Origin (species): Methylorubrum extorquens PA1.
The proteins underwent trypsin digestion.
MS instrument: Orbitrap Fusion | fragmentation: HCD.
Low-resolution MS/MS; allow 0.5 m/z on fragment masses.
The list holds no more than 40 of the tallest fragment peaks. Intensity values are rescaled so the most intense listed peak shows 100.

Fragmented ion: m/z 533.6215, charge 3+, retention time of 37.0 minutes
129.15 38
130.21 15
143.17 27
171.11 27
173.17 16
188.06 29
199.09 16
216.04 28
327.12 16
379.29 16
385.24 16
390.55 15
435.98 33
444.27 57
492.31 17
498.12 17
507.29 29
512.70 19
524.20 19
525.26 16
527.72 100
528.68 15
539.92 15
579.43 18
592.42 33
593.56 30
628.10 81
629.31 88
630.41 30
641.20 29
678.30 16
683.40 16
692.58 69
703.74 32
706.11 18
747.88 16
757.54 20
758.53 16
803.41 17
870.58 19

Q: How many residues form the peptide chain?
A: Residue count: 15.

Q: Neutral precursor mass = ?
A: Result 1597.843 Da; calc: (m/z − 1.00728) × 3.

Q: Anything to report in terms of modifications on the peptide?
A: Modifications to report: none.

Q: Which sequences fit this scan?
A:
1. NTEAEALLQGKPATR (0.99)

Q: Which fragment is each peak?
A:
188.06 → a2
199.09 → b2-NH3
216.04 → b2
327.12 → b3-H2O
379.29 → y7++
435.98 → y8++
444.27 → y4
492.31 → y9++
592.42 → y11++
628.10 → y12++
629.31 → y6
630.41 → y6 iso1
683.40 → y13-H2O++
692.58 → y13++
757.54 → y7
870.58 → y8

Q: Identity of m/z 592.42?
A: At m/z 592.42 the ion is y11++, which denotes the last 11 residues (EALLQGKPATR), charge 2+.

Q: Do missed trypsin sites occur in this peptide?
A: Count: 0.

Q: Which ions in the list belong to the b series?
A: b2.

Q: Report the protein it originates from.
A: Oxidoreductase, FAD-binding subunit putative molybdopterin oxidoreductase, xanthine dehydrogenase family (TK0001_5383, A0A2N9AXB5), residues 272 to 286; number of other genes with the same peptide: 1.